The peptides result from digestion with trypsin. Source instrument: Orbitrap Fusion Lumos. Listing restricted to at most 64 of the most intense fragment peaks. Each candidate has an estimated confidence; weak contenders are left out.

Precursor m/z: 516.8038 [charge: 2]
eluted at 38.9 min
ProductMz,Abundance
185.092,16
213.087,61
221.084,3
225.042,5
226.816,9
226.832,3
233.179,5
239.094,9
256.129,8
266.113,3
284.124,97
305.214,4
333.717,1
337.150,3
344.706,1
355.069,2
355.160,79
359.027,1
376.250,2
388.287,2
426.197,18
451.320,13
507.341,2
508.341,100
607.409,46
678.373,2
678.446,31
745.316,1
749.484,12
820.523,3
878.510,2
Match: DPAAVQK(tmtpro) (prob. 85%)
Cleavages seen: 4 of 6
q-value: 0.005
Organism: Bdellovibrio bacteriovorus
Order not fixed by the main ion series: D1-P2, V5-Q6
Peak identities:
b3	284.124
b4	355.160
b2	213.087
y3	678.446
a2	185.092
y1	451.320
y4	749.484
a3	256.129
intact tag	305.214
b3-H2O	266.113
b4-H2O	337.150
y5	820.523